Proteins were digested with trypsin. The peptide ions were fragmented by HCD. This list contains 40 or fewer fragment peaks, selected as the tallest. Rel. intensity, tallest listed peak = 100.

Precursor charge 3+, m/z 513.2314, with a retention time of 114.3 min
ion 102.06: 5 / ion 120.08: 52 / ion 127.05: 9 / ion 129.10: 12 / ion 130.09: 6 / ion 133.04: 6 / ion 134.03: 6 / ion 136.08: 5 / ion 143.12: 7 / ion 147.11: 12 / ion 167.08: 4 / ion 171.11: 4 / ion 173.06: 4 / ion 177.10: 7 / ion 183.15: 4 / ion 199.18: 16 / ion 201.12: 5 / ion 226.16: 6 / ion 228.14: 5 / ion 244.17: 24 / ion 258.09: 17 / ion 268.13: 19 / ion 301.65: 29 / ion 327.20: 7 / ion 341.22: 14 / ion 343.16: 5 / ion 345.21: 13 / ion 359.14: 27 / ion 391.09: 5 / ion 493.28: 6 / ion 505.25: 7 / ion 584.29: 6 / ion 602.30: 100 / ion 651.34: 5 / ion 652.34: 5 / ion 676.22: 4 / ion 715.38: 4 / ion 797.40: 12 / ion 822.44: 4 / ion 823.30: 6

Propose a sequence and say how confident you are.
GDLN(+0.98)DC(+57.02)FIPC(+57.02)TPK - firm

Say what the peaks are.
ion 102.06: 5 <unknown> / ion 120.08: 52 <immonium F> / ion 127.05: 9 <unknown> / ion 129.10: 12 <y1-H2O> / ion 130.09: 6 <y1-NH3> / ion 133.04: 6 <immonium C(cam)> / ion 134.03: 6 <unknown> / ion 136.08: 5 <unknown> / ion 143.12: 7 <unknown> / ion 147.11: 12 <y1> / ion 167.08: 4 <unknown> / ion 171.11: 4 <unknown> / ion 173.06: 4 <b2> / ion 177.10: 7 <unknown> / ion 183.15: 4 <unknown> / ion 199.18: 16 <unknown> / ion 201.12: 5 <unknown> / ion 226.16: 6 <y2-H2O> / ion 228.14: 5 <unknown> / ion 244.17: 24 <y2> / ion 258.09: 17 <internal-PC(+57.02)> / ion 268.13: 19 <b3-H2O> / ion 301.65: 29 <y5^2> / ion 327.20: 7 <y3-H2O> / ion 341.22: 14 <unknown> / ion 343.16: 5 <unknown> / ion 345.21: 13 <y3> / ion 359.14: 27 <internal-PC(+57.02)T> / ion 391.09: 5 <internal-N(+0.98)DC(+57.02)> / ion 493.28: 6 <unknown> / ion 505.25: 7 <y4> / ion 584.29: 6 <y5-H2O> / ion 602.30: 100 <y5> / ion 651.34: 5 <unknown> / ion 652.34: 5 <unknown> / ion 676.22: 4 <b6> / ion 715.38: 4 <y6> / ion 797.40: 12 <unknown> / ion 822.44: 4 <unknown> / ion 823.30: 6 <b7>

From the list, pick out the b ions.
b2, b6 and b7.

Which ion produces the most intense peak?
Identity of m/z 602.30: y5 - the last 5 residues (PCTPK), charge 1+.